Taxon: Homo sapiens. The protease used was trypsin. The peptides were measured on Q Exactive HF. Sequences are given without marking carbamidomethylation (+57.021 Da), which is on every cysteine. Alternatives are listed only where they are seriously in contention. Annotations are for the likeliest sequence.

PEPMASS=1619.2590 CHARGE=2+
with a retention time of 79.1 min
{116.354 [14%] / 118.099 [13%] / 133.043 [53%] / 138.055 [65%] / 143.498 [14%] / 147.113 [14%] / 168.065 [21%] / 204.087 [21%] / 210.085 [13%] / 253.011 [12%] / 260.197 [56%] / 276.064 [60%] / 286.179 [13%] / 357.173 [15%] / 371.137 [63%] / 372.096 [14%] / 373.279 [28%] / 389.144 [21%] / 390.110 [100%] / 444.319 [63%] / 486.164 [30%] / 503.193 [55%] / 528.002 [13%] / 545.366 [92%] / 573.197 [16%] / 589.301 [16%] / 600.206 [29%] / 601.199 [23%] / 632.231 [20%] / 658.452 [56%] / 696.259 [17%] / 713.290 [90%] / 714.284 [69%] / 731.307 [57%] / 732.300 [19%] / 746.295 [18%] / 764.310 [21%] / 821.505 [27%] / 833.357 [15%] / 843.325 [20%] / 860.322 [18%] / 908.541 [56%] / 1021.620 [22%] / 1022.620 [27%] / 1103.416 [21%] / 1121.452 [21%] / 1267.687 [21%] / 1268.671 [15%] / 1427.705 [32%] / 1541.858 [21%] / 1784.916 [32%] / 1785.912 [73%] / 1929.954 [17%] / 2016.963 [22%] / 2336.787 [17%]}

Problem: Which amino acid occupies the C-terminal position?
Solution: K (lysine).

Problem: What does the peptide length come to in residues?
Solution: 28 residues.

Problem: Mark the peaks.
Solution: 133.043 -> C(cam) immonium, 147.113 -> y1, 260.197 -> y2, 276.064 -> int(CD), 357.173 -> int(NLE), 371.137 -> b3-H2O, 373.279 -> y3, 389.144 -> b3, 444.319 -> y4, 486.164 -> b4-H2O, 503.193 -> int(CDNL), 545.366 -> y5, 600.206 -> b5-H2O, 601.199 -> b5-NH3, 658.452 -> y6, 713.290 -> b6-H2O, 714.284 -> b6-NH3, 731.307 -> b6, 764.310 -> int(PFLCMD), 821.505 -> y7, 843.325 -> b7-NH3, 908.541 -> y8, 1021.620 -> y9, 1022.620 -> y9 isotope, 1121.452 -> b9, 1267.687 -> y11, 1427.705 -> y12, 1784.916 -> y15

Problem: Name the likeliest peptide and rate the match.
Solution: EVCDNLENFTSGSPFLCMDLSYITALLK
Assignment confidence: very strong, 99%